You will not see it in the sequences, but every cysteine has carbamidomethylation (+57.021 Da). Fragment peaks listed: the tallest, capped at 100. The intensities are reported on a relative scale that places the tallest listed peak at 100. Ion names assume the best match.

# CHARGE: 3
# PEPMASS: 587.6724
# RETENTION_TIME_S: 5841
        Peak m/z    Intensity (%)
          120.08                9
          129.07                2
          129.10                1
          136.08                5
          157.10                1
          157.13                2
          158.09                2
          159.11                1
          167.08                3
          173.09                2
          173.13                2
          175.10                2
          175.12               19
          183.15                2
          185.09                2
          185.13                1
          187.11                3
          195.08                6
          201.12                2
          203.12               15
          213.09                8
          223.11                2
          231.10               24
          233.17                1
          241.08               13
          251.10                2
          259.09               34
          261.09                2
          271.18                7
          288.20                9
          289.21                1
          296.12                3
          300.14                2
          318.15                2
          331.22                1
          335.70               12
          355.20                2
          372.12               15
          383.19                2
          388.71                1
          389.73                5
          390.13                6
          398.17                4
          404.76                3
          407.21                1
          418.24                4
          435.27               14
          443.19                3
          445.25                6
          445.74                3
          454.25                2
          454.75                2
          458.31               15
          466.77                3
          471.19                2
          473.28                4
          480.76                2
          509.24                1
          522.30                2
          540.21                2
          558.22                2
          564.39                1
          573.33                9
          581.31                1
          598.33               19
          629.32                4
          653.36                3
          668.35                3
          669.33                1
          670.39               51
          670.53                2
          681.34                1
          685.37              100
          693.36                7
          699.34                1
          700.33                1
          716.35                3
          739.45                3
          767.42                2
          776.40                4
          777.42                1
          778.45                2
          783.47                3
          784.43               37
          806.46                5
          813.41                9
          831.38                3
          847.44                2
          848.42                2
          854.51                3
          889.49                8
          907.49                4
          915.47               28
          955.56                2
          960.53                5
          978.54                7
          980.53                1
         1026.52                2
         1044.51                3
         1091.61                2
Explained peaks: y6 = 670.39, y1 = 175.12, y4 = 458.31, b4 = 435.27, y6++ = 335.70, y2 = 288.20, y5 = 573.33, b9-H2O = 889.49, b10 = 978.54, b7 = 693.36, y2-NH3 = 271.18, b9-H2O++ = 445.25, b8 = 806.46, b10-H2O = 960.53, b9 = 907.49, y7 = 783.47, y6-NH3 = 653.36, y8 = 854.51, b9-NH3++ = 445.74, a2 = 157.13, y9 = 955.56, b10-H2O++ = 480.76, b5 = 522.30, y1-NH3 = 158.09, internal LPDG = 383.19, b9++ = 454.25, b11 = 1091.61, b2 = 185.13
Best hit: LALHSNGLTALPDGLLR
Confidence: 0.99
Molecular formula: C78H133N23O23; Calculated mass: 1759.9945 Da; From protein: Platelet glycoprotein V (GP5, P40197); Protein positions: 344-360; Taxon: Homo sapiens; Measured neutral mass: 1759.995 Da; Termini: one end was not made by the enzyme

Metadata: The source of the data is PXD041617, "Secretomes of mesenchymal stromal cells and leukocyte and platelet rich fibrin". Species of origin: Homo sapiens. Experimental condition: material: L-PRF conditioned medium; extract: conditioned medium, 3 kDa ultrafiltration. The protease used was trypsin. Fragmentation: HCD; instrument: LTQ Orbitrap Elite.